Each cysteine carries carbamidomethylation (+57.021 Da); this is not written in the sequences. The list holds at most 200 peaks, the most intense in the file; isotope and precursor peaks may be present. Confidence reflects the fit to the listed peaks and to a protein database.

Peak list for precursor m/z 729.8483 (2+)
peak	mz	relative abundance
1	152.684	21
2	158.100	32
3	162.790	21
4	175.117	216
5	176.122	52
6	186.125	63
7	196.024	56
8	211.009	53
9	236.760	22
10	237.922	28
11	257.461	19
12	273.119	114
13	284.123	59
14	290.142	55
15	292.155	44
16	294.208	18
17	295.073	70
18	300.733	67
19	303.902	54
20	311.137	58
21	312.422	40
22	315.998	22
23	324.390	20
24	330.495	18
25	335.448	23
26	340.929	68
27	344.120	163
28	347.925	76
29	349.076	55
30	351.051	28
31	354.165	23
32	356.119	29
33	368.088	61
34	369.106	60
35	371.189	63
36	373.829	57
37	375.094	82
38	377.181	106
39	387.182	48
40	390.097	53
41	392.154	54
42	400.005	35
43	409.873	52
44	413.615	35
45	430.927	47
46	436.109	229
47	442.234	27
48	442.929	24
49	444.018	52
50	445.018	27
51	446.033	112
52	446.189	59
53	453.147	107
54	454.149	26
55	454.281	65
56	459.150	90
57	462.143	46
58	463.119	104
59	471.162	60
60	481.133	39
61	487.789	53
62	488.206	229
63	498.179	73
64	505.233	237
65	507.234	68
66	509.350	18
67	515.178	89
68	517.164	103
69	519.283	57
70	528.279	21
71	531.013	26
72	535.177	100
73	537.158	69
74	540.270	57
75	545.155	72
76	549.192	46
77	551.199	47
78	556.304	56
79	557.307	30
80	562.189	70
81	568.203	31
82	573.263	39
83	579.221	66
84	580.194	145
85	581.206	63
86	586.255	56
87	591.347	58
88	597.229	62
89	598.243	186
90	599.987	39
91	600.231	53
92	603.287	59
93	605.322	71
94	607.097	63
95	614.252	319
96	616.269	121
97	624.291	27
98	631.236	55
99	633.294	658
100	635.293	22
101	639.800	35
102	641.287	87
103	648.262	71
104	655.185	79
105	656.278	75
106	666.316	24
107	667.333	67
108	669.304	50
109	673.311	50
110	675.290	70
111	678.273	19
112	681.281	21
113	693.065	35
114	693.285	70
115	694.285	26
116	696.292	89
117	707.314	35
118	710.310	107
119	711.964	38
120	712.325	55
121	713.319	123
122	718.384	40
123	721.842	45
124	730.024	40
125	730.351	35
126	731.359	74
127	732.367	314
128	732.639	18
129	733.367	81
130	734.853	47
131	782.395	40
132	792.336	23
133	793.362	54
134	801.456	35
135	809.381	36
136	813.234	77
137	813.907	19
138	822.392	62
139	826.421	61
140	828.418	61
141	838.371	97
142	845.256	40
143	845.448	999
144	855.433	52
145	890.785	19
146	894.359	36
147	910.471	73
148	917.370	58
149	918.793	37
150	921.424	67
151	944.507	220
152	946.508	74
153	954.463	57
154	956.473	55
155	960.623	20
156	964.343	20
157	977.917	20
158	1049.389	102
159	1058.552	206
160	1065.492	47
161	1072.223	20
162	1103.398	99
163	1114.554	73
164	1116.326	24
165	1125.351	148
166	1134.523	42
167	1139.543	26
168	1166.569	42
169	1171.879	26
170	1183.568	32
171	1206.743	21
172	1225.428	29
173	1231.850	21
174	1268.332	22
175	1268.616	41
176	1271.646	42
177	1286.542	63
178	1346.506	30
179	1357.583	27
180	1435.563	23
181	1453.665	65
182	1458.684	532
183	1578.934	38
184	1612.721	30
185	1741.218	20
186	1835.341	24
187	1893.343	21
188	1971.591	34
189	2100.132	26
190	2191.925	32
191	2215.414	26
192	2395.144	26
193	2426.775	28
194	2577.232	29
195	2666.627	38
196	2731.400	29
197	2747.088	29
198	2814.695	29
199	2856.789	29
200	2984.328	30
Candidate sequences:
1) GNNDNVLVQQSDR, high, 99%
Mods: none
Chemical formula: C57H95N21O24
Monoisotopic mass: 1457.6859 Da
Matched intensity: 37%
Bonds covered: 9 of 12
Order not fixed by the main ion series: G1-D4
Fragment ions:
mz,ion
845.448,y(7)
633.294,y(5)
1458.684,prec
614.252,b(6)
732.367,y(6)
505.233,y(4)
488.206,y(4)-17
944.507,y(8)
175.117,y(1)
1058.552,y(9)
344.120,int(NND)
616.269,y(5)-17
273.119,y(2)-17
710.310,b(7)-17
377.181,y(3)
515.178,b(5)
733.367,y(6)+i
597.229,b(6)-17
826.421,b(8)
828.418,y(7)-17
954.463,b(9)
586.255,a(6)
290.142,y(2)
176.122,y(1)+i
1065.492,b(10)-17
809.381,b(8)-17

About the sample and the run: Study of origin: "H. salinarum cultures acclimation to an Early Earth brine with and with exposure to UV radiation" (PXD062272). The specimen is from Halobacterium salinarum NRC-1. Experimental condition: strain: NRC-1; material: cell envelope extract; extract: cell envelope proteins, tryptic digest. Proteins were proteolysed with trypsin. Instrument | maXis.